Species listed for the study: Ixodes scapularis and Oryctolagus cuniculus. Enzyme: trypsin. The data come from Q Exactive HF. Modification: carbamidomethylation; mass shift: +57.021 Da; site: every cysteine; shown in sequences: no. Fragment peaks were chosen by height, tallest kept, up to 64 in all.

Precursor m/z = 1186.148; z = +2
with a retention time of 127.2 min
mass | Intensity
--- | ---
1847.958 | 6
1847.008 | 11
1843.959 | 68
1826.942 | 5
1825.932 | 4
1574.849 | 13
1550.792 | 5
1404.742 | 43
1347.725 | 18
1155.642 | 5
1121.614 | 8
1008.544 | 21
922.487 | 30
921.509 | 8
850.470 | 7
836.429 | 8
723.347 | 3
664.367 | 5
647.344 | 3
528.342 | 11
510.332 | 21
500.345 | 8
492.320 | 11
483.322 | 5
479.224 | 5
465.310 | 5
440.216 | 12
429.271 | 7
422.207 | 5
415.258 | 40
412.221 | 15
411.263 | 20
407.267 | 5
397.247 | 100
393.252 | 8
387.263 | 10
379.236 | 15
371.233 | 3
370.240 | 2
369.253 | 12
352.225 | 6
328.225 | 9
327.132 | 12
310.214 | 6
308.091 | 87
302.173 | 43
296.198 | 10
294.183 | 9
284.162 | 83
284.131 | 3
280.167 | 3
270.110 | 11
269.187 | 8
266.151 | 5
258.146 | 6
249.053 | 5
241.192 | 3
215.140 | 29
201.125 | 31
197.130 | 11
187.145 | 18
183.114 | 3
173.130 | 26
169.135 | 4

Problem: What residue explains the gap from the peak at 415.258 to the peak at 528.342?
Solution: Difference 113.084, in line with leucine or isoleucine (L/I) (residue mass 113.084).

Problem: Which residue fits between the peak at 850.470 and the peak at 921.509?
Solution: The distance between the peaks is 71.039, which fits the residue mass of alanine (A), 71.037.

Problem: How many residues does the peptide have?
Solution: Residues: 23.

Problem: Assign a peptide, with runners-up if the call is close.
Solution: TVTLIPGDGIGPEISASVQEIFK
Estimated probability: 0.99

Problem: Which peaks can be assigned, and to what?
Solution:
397.247 b4-H2O
284.162 b3-H2O
1843.959 y18
1404.742 y13
302.173 b3
415.258 b4
201.125 b2
922.487 y18²⁺
215.140 int(TL)
173.130 a2
510.332 b5-H2O
1008.544 y9
187.145 int(TL-CO)
1347.725 y12
1574.849 y15
440.216 int(PGDGI)
327.132 int(PGDG)
528.342 b5
197.130 int(TL-H2O)
270.110 int(PGD)
387.263 a4
328.225 int(TLI)
294.183 y2
921.509 y8
500.345 a5
850.470 y7
258.146 int(ASV)
310.214 int(TLI-H2O)
1826.942 y18-NH3
664.367 y5
407.267 y3
1825.932 y18-H2O
183.114 b2-H2O
647.344 y5-NH3

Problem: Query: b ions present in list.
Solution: b2, b3, b4 and b5.